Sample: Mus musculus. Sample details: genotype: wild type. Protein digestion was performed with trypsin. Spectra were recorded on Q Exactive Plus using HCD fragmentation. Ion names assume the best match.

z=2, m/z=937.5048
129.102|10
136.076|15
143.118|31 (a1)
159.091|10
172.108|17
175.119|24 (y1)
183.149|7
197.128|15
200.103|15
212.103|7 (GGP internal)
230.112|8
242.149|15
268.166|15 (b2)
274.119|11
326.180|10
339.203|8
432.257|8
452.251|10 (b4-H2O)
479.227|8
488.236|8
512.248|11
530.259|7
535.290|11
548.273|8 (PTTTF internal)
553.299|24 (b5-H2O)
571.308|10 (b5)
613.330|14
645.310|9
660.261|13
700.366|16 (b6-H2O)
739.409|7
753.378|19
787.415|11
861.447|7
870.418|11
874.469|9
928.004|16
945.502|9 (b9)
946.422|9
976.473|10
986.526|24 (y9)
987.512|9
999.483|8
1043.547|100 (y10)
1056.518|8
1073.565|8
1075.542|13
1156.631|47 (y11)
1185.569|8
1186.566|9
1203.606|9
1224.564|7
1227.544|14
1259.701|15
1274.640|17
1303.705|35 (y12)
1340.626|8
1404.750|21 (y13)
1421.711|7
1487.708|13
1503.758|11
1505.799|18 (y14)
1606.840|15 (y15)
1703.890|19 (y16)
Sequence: (cam)-LPTTTFIGGPENTLSLR
Probability: 0.70
Observed mass: 1872.995 Da